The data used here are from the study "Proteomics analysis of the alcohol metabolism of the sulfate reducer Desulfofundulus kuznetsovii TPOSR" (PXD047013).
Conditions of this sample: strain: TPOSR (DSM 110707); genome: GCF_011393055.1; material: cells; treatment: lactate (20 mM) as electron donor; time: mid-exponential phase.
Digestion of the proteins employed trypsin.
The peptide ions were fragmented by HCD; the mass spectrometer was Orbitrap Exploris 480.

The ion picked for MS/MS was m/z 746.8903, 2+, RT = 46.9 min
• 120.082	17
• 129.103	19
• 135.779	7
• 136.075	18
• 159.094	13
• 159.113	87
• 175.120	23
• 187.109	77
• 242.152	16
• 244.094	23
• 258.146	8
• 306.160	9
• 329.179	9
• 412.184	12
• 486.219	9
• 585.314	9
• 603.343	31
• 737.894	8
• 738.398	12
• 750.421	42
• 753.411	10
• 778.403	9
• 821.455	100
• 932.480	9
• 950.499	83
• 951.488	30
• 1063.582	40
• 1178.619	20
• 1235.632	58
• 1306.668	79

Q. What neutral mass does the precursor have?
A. 1491.766 Da, calculated as (m/z − 1.00728) × 2.

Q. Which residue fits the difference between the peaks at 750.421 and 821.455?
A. The difference is 71.034, which corresponds to alanine (A), residue mass 71.037.

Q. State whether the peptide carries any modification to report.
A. None to report.

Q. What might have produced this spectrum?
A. {"SVAGDLEAFSELVR": 0.99}

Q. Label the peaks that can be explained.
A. 120.08 (immonium F) | 159.11 (a2) | 175.12 (y1) | 187.11 (b2) | 244.09 (int(AGD)) | 258.15 (b3) | 412.18 (b5-H2O) | 603.34 (y5) | 750.42 (y6) | 821.46 (y7) | 932.48 (y8-H2O) | 950.50 (y8) | 1063.58 (y9) | 1178.62 (y10) | 1235.63 (y11) | 1306.67 (y12)

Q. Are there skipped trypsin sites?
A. Missed cleavages: none.

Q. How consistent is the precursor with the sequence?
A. Calculation gives m/z 746.8857, hence an error of +6.1 ppm.

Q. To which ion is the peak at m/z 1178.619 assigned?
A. What appears at m/z 1178.619 is y10, namely the last 10 residues (DLEAFSELVR), charge 1+.

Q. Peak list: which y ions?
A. y1, y5, y6, y7, y8, y9, y10, y11 and y12.